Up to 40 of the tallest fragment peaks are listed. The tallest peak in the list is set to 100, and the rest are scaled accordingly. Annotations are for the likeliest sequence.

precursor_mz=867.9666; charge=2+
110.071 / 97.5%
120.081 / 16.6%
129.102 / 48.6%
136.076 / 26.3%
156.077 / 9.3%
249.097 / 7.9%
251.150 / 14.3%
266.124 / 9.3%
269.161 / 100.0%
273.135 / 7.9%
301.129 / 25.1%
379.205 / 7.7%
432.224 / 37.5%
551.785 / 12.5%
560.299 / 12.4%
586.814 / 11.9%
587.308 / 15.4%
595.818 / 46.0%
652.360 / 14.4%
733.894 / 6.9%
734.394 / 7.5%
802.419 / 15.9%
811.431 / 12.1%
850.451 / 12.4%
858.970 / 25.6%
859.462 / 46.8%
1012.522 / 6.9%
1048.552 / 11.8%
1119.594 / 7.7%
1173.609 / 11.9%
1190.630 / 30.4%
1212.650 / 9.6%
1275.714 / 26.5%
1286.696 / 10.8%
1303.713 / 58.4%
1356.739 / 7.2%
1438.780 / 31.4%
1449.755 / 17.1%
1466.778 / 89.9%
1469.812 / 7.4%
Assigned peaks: [(269.161, "y2"), (432.224, "y3"), (586.814, "y10^2"), (1356.739, "y12"), (1469.812, "y13"), (266.124, "b2"), (379.205, "b3"), (1048.552, "b9"), (1119.594, "b10"), (560.299, "b10^2"), (1190.630, "b11"), (595.818, "b11^2"), (1303.713, "b12"), (652.360, "b12^2"), (1466.778, "b13"), (733.894, "b13^2"), (802.419, "b14^2"), (251.150, "y2-18"), (249.097, "b2-17"), (551.785, "b10-17^2"), (1173.609, "b11-17"), (587.308, "b11-17^2"), (1286.696, "b12-17"), (1449.755, "b13-17"), (1275.714, "a12"), (1438.780, "a13"), (858.970, "precursor-18^2"), (859.462, "precursor-17^2"), (273.135, "internal YH-28"), (301.129, "internal YH"), (110.071, "immonium H"), (136.076, "immonium Y"), (734.394, "b13^2+i")]
Best hit: QHLIAREAEAAIYHL
Probability: 99%
Mods: none
Elemental formula: C78H123N23O22
Theoretical neutral mass: 1733.9213 Da
Mass error: -1.5 ppm
Explained intensity: 88%
Bonds covered: 9 of 14
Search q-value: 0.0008
From protein: Pyruvate kinase PKM (PKM, P14618)
Residues whose order the peaks leave open: Q1-H2, I4-A5, R6-E9

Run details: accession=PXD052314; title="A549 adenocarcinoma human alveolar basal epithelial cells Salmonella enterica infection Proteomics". Species in the dataset: Escherichia coli and Homo sapiens. Recorded for this sample: strain: A549; material: cells. Digestion: none; peptides measured without protease treatment. Instrument: Orbitrap Exploris 480; fragmentation: HCD.